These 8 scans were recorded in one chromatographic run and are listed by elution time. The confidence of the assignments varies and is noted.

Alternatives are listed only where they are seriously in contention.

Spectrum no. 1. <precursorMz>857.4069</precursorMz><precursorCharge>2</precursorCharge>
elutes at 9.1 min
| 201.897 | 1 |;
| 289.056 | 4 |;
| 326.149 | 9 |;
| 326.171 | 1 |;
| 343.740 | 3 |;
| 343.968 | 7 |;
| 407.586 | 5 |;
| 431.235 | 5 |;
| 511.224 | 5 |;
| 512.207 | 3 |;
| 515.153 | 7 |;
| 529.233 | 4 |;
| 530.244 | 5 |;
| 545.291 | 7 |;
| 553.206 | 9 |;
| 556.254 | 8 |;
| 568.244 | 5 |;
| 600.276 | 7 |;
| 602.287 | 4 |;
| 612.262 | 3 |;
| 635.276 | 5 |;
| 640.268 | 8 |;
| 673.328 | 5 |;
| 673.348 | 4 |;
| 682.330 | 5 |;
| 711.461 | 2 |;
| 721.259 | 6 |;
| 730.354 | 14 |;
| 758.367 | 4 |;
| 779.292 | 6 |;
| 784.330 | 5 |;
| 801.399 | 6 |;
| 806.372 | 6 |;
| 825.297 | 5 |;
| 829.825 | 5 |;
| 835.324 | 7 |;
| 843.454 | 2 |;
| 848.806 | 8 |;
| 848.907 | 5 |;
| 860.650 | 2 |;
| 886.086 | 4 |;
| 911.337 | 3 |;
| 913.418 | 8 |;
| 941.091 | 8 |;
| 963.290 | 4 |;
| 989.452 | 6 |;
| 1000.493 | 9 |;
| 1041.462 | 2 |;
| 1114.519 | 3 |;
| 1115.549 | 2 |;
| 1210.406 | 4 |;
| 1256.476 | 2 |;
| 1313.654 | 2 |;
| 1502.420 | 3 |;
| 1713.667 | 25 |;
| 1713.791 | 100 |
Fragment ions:
  431.235 y3
  673.328 y7
  801.399 y9
  1000.493 y12
  1114.519 y14
  1313.654 y17
  529.233 b7
  600.276 b8
  913.418 b13
  1041.462 b15
  326.149 b4-H2O
  511.224 b7-H2O
  512.207 b7-NH3
  640.268 b9-NH3
  848.907 precursor-NH3²⁺
  1713.791 precursor
Putative peptide: GQASGGAAGGAAGGAGAGGQQR - 90%
Intensity explained: 46%
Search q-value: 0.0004
Protein: J domain-containing protein (CHLRE_12g551500v5, A0A2K3D650)

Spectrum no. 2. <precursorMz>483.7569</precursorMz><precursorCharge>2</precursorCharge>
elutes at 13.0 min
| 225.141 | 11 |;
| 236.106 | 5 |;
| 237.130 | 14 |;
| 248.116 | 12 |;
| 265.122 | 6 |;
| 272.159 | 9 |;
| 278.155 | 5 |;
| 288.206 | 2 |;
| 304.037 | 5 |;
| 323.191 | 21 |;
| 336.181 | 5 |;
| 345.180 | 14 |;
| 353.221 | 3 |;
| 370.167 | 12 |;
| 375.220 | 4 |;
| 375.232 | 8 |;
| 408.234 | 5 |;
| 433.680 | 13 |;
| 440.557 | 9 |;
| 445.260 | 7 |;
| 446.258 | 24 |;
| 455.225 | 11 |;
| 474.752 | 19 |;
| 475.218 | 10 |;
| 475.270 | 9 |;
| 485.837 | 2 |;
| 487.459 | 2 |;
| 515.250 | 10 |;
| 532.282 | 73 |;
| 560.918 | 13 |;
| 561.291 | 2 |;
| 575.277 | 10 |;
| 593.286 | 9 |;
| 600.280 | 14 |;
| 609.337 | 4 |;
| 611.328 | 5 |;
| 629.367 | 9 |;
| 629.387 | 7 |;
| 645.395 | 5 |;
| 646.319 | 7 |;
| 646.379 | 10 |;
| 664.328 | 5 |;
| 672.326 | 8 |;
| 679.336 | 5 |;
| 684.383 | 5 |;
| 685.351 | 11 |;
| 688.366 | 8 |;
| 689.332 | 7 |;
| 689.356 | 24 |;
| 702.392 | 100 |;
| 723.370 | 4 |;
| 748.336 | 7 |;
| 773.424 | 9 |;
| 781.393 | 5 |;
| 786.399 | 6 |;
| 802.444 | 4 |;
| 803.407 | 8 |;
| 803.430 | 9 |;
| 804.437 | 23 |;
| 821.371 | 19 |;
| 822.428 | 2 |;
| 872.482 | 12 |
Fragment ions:
  445.260 y4
  532.282 y5
  323.191 y6²⁺
  702.392 y7
  803.430 y8
  265.122 b2
  593.286 b6
  664.328 b7
  515.250 y5-NH3
  684.383 y7-H2O
  685.351 y7-NH3
  786.399 y8-NH3
  575.277 b6-H2O
  646.319 b7-H2O
  474.752 precursor-H2O²⁺
  272.159 internal-TGL
Putative peptide: YTGLSAAQR - 99%
Intensity explained: 43%
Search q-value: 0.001
Protein: ABC transporter domain-containing protein (CHLRE_15g637761v5, A0A2K3CWL4)

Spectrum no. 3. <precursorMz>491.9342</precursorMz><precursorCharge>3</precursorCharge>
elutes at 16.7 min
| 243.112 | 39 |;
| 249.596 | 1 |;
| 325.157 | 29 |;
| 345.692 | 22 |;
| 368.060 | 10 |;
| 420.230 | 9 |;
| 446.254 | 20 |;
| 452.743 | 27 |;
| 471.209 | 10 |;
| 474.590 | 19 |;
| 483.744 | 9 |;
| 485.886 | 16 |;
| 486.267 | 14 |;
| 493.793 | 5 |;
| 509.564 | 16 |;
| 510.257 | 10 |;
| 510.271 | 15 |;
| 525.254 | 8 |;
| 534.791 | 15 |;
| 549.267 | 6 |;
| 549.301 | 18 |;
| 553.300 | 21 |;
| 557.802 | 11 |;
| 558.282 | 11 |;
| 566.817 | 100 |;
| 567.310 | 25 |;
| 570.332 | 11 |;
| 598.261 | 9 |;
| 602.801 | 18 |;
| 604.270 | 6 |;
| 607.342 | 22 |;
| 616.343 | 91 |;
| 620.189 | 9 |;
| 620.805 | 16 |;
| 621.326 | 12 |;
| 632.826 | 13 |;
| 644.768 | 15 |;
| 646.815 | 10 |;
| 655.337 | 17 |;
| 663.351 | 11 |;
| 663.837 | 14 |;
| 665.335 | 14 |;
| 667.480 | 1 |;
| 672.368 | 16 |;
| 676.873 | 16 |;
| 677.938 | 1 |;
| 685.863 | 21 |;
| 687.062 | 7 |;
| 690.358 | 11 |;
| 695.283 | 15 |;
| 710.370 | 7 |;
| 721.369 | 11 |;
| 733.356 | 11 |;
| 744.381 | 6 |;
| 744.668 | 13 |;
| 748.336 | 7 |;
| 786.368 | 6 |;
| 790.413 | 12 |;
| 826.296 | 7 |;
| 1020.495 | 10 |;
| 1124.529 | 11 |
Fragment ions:
  553.300 y5
  690.358 y6
  345.692 y6²⁺
  510.271 y9²⁺
  566.817 y10²⁺
  616.343 y11²⁺
  243.112 b2
  672.368 y6-H2O
  557.802 y10-H2O²⁺
  607.342 y11-H2O²⁺
  325.157 b3-NH3
  655.337 b12-H2O²⁺
  486.267 precursor-NH3³⁺
Putative peptide: NQVLESLHHTPAK - 90%
Intensity explained: 42%
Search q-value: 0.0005
Protein: Uncharacterized protein (CHLRE_17g721300v5, A8J6F2)

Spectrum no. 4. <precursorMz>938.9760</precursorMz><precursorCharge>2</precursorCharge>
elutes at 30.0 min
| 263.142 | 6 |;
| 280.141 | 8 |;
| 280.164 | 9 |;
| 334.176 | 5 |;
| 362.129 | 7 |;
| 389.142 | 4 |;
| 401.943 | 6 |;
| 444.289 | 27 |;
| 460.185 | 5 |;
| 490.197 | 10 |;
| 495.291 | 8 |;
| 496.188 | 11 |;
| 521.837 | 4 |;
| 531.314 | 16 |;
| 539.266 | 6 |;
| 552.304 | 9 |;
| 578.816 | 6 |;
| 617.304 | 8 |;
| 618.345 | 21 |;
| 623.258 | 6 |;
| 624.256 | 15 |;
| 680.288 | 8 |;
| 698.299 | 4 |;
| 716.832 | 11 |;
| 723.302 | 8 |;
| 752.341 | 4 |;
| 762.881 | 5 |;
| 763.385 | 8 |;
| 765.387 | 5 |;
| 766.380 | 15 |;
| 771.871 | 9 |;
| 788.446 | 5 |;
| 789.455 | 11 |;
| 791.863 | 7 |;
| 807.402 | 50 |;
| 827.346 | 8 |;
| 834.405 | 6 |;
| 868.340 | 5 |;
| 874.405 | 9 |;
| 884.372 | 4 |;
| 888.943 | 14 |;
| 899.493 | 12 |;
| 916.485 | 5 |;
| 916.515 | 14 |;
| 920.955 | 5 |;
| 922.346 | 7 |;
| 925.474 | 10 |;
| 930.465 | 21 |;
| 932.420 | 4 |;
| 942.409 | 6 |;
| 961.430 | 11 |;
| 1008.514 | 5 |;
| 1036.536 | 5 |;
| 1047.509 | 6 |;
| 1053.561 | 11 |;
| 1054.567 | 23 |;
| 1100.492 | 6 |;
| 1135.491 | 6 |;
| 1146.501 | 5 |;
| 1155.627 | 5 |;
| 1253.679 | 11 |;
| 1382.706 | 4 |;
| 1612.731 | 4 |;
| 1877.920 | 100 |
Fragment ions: no ion series assigned
Putative peptide: not identified
Some peaks fit a peptide that may have been co-isolated: VYAC(+57.02)EVTHQGLSSPVTK (2+, m/z 938.46): b3 334.176, y5 531.314, y6 618.345, y8 788.446, y9 916.515, y12 1253.679

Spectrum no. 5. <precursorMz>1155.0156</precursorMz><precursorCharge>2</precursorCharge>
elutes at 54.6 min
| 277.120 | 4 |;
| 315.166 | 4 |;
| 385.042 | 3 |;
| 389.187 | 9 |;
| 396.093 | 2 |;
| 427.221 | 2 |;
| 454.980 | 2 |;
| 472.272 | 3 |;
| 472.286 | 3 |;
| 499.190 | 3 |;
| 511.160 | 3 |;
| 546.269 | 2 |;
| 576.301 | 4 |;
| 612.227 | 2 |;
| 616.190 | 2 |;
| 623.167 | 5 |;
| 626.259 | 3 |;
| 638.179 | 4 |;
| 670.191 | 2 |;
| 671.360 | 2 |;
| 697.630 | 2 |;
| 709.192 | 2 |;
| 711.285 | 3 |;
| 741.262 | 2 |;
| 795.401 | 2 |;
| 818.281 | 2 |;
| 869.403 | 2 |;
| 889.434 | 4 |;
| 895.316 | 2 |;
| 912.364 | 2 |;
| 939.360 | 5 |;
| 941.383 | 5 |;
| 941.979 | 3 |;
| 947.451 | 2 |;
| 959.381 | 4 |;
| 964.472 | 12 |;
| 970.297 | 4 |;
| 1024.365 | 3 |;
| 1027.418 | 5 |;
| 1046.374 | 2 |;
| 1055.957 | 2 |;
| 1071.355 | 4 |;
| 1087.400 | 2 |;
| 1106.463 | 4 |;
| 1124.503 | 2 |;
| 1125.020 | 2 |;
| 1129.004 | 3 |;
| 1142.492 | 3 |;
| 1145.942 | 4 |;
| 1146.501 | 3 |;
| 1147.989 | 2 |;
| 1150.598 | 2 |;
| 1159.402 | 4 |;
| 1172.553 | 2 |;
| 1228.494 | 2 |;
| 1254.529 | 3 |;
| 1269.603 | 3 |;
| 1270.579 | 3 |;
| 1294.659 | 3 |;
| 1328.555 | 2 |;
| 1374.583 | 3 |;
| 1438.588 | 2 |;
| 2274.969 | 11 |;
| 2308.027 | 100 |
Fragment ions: no ion series assigned
Putative peptide: no confident match

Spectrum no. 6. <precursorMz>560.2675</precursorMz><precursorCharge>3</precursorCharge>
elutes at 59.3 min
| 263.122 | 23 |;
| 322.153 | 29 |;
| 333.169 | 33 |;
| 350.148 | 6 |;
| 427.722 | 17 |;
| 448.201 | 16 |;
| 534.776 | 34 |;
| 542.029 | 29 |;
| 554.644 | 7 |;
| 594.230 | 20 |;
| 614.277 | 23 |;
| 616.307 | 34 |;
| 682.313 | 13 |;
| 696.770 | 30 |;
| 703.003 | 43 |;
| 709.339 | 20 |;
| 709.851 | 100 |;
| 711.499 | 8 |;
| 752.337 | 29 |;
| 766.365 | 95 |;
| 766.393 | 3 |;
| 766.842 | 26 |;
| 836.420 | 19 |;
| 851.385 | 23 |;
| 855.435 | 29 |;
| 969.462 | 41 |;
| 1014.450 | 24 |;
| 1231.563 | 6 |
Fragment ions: no ion series assigned
Putative peptide: no reliable match

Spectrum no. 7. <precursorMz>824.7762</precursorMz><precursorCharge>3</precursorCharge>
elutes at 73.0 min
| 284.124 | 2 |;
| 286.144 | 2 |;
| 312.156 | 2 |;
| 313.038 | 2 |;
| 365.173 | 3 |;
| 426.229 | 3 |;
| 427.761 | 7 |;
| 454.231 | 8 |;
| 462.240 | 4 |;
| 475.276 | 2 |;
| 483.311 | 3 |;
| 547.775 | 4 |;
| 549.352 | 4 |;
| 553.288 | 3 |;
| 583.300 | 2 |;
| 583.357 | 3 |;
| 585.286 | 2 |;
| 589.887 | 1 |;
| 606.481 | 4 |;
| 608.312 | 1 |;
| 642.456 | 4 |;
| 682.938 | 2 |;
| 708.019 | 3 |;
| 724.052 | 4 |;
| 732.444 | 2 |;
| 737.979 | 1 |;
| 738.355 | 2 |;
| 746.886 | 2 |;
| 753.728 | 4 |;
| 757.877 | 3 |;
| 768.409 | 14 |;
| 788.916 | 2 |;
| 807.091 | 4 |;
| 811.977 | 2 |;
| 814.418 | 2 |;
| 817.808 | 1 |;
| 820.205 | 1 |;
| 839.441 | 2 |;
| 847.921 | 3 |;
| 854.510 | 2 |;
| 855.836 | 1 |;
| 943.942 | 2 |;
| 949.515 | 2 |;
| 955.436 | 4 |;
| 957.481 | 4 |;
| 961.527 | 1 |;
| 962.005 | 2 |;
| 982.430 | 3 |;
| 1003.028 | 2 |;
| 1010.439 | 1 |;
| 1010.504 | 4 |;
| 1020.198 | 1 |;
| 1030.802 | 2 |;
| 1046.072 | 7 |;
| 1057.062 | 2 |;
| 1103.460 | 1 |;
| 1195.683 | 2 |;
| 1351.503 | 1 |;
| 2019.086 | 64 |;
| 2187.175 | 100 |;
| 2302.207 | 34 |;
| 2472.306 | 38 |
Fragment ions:
  854.510 y8
  427.761 y8²⁺
  961.527 y18²⁺
  2019.086 y19
  2187.175 y21
  2302.207 y22
  286.144 b3
  454.231 b5
  608.312 b7
  1010.439 b11
  2472.306 precursor
  284.124 internal-DPA
Putative peptide: GIDPAPGDESARLPELPVALLDAR - 90%
Intensity explained: 65%
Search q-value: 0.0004
Protein: Large ribosomal subunit protein bL21m (CHLRE_09g388550v5, A0A2K3DDN8)

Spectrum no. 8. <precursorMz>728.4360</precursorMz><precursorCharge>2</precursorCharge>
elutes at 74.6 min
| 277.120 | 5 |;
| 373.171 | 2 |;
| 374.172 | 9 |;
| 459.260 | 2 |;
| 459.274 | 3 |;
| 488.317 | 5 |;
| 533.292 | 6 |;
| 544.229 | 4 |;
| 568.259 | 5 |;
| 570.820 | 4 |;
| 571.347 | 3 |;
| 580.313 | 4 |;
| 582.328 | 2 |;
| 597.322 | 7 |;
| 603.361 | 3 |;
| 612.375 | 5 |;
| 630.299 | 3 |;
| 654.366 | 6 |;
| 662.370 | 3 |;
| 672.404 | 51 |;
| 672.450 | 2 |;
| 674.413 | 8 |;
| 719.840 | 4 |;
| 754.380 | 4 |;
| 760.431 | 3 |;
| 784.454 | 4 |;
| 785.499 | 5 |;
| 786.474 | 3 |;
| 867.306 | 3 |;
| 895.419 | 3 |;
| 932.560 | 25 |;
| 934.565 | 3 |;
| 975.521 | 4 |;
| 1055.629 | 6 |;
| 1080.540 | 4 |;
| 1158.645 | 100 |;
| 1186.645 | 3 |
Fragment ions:
  488.317 y4
  672.404 y6
  785.499 y7
  932.560 y8
  1158.645 y10
  784.454 b7
  570.820 y10-H2O²⁺
  277.120 internal-EF
  374.172 internal-PEF
Putative peptide: ALIPEFLPSTVLR - 90%
Intensity explained: 67%
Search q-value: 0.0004
Protein: Uncharacterized protein (CHLRE_10g424550v5, A8ICA5)

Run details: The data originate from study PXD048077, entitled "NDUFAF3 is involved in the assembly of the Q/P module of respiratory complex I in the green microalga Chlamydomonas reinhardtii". The sample derives from Chlamydomonas reinhardtii. Sample conditions: material: purified mitochondria; extract: immunoprecipitation eluate. The digesting enzyme was trypsin. Spectra from Q Exactive.